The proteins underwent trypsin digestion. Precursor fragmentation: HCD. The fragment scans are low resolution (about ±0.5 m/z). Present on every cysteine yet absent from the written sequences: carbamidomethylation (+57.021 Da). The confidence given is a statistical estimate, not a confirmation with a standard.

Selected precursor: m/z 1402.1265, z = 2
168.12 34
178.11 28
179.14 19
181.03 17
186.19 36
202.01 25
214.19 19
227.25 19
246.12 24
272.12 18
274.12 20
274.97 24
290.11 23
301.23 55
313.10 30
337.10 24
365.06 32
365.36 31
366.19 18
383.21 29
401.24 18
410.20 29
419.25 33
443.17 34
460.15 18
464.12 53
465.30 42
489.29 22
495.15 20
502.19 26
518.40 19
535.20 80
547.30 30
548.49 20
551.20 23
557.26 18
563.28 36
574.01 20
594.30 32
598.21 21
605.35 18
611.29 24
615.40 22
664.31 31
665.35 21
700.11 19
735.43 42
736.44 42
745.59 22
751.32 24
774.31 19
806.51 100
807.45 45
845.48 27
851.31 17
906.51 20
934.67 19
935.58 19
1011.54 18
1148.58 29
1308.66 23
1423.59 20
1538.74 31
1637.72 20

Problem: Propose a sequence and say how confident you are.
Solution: YSNVVFLEVDVDDCQDVAAECEVK
Conf.: 0.99
Runners-up: -

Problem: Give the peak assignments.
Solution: 246.12 y2+; 535.20 y4+; 664.31 y5+; 735.43 y6+; 806.51 y7+; 1308.66 y11+; 1423.59 y12+; 1538.74 y13+; 1637.72 y14+; 365.06 b3+; 464.12 b4+; 563.28 b5+; 934.67 b8-H2O+; 337.10 a3+; 1148.58 y10+ or b10-H2O+; 807.45 y7+ 13C